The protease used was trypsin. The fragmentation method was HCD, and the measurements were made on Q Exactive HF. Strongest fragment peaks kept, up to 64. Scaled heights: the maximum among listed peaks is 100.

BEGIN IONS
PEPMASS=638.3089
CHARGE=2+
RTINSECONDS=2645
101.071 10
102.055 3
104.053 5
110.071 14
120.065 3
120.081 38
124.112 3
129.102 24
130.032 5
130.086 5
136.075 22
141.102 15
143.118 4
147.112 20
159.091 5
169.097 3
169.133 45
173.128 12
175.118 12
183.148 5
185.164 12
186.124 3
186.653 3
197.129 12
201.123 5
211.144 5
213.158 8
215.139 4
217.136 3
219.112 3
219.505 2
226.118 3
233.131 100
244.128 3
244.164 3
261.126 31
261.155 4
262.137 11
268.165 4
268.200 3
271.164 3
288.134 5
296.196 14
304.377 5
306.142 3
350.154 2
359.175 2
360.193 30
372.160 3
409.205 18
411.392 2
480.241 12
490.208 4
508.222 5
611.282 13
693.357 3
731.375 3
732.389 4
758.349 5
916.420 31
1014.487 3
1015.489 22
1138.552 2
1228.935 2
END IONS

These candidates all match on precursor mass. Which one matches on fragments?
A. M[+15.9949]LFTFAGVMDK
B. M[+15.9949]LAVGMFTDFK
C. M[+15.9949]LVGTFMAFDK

Selected: C, M[+15.9949]LVGTFMAFDK.

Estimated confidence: 99%
Fragment ions: 104.053 immonium M, 120.081 immonium F, 129.102 y1-H2O, 130.086 y1-NH3, 147.112 y1, 185.164 internal-LV-CO, 197.129 b2-CH4SO, 213.158 internal-LV, 219.112 internal-AF, 233.131 a2, 244.128 y2-H2O, 261.126 b2, 262.137 y2, 296.196 b3-CH4SO, 306.142 y5++, 350.154 internal-FMA, 360.193 b3, 409.205 y3, 480.241 y4, 611.282 y5, 758.349 y6, 916.420 y8, 1014.487 b9, 1015.489 y9